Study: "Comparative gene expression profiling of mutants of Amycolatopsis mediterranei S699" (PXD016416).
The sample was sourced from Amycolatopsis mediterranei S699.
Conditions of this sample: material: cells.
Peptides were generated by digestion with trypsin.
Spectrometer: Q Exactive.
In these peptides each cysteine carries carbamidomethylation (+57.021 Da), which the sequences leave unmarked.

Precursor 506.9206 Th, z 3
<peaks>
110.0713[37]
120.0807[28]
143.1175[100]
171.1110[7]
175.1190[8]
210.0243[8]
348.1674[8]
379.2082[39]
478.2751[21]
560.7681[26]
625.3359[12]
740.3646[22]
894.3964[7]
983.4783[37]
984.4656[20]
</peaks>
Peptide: GIEVHGWDFVGFR
Match confidence: 99%
Runners-up: none
Modifications: none
Molecular formula: C72H99N19O18
Theoretical neutral mass: 1517.7415 Da
Precursor error: -1.0 ppm
Explained intensity: 90%
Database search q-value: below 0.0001
Protein match: Pyrophosphate--fructose 6-phosphate 1-phosphotransferase (pfp, Q9AGC0)
Residues the ladder does not order: G1-I2, E3-V4, G6-W7, G11-F12
Assigned peaks:
mz,ion
110.0713,imm(H)
120.0807,imm(F)
143.1175,a2
171.1110,b2
175.1190,y1
379.2082,y3
478.2751,y4
560.7681,y9 2+
625.3359,y5
740.3646,y6
894.3964,b8
983.4783,y8